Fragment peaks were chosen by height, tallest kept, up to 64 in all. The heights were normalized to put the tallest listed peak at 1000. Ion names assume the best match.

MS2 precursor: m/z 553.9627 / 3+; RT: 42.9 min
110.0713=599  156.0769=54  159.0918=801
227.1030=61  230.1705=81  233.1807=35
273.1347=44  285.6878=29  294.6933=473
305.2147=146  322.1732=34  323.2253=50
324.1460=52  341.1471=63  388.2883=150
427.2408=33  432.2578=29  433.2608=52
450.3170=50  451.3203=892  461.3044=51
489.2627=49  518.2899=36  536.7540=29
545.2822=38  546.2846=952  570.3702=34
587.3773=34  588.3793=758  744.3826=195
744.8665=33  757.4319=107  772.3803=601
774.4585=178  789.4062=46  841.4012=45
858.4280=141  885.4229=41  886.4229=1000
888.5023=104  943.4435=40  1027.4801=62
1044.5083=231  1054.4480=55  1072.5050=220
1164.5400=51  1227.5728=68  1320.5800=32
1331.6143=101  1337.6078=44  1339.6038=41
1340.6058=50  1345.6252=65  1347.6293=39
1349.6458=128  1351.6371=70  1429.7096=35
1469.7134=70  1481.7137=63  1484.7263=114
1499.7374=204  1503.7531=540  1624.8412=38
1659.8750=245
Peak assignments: [(110.0713, "immonium H"), (159.0918, "immonium W"), (227.1030, "int(PE)"), (294.6933, "y2^2+"), (305.2147, "tag ion"), (324.1460, "int(WH)"), (341.1471, "int(PEN)"), (451.3203, "y1"), (489.2627, "b2"), (518.2899, "a3"), (546.2846, "b3"), (570.3702, "y2-18"), (588.3793, "y2"), (744.3826, "a5"), (757.4319, "y3-17"), (772.3803, "b5"), (774.4585, "y3"), (858.4280, "a6"), (886.4229, "b6"), (888.5023, "y4"), (1044.5083, "a7"), (1072.5050, "b7"), (1659.8750, "p")]
Top candidate: [+304.2071]-SN[-17.0265]GPENWHK[+304.2071]
ID confidence: 0.75
Close rivals: another sequence or form (0.25)

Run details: The sample derives from Rattus norvegicus. Experimental condition: material: hippocampus; time: young adult (8 weeks old at start); tmt mix: ethanol gavage and water gavage rats; fraction: 4. Enzyme used for proteolysis: trypsin. The spectra were recorded on Q Exactive HF.